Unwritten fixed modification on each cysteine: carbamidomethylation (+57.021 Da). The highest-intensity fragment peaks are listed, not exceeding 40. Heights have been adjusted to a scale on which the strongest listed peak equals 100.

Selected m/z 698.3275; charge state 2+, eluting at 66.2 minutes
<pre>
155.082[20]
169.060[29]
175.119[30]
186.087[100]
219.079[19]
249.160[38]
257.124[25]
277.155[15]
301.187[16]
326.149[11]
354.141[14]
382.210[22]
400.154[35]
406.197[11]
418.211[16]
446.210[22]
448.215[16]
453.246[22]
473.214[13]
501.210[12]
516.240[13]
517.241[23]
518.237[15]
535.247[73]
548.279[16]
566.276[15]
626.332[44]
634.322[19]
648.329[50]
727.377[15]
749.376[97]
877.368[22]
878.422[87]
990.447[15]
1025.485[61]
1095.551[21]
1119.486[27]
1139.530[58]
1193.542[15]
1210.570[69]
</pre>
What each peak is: y1 +R (175.119) | y4 +SAD (448.215) | y5 +S (535.247) | y6 +L (648.329) | y7 +T (749.376) | y8 +E (878.422) | y9 +F (1025.485) | y10 +N (1139.530) | y11 +A (1210.570) | b2 +GQ (186.087) | b3 +A (257.124) | b5 +NF (518.237) | y5-H2O (517.241) | y11-NH3 (1193.542) | b2-NH3 (169.060) | b4-NH3 (354.141) | b5-NH3 (501.210)
Best hit: GQANFETLSSADR (prob. 99%)
Elemental formula: C57H90N18O23
Calculated mass: 1394.6426 Da
Precursor mass error: -1.6 ppm
Intensity explained: 62%
Source protein: Damage-control phosphatase ARMT1-like metal-binding domain-containing protein (aq_893, O67042)
Measured neutral mass: 1394.640 Da
Probable second peptide in the scan: ATEPGDVTPPMPGK, 2+, precursor 698.84. Ions: y3 (301.187) | y6 (626.332) | y7 (727.377) | y11 (1095.551)

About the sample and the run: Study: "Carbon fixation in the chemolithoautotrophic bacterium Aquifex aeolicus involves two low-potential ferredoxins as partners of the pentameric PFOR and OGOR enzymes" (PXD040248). The biological source of the sample is Aquifex aeolicus. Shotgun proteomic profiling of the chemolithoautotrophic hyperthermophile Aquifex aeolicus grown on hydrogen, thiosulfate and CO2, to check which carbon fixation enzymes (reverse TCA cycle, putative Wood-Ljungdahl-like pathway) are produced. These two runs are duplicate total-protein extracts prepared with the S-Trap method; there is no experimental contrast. The sample: strain: VF5; material: cells; medium: SME mineral medium with thiosulfate under H2/CO2; time: late exponential phase; extract: total protein extract (5% SDS), S-Trap digestion. The digestion used trypsin. The spectra come from Q Exactive, and fragmentation was by HCD.